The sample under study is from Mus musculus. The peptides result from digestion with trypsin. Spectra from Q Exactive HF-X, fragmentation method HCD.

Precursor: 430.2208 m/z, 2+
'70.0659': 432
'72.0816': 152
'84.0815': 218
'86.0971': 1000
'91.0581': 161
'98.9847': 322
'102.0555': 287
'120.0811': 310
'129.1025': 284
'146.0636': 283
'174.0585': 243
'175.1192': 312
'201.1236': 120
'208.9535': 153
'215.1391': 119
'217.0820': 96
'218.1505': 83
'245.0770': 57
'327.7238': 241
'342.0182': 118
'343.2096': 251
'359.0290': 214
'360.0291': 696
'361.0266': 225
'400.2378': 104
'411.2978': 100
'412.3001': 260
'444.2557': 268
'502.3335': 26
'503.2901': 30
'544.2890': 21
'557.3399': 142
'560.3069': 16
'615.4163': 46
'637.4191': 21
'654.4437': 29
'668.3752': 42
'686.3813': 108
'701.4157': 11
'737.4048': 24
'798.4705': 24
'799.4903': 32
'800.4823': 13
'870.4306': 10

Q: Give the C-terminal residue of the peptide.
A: Residue: arginine (R).

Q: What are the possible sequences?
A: [+42.0106]-MEITPAR (99%)

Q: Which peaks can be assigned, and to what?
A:
y1 175.1192
y3 343.2096
y4 444.2557
y5 557.3399
y6 686.3813
b1 174.0585
y6-H2O 668.3752
a1 146.0636
immonium P 70.0659
immonium L/I 86.0971
immonium E 102.0555

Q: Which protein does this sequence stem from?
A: General transcription factor IIH subunit 4 (Gtf2h4, O70422), residues 1 to 7.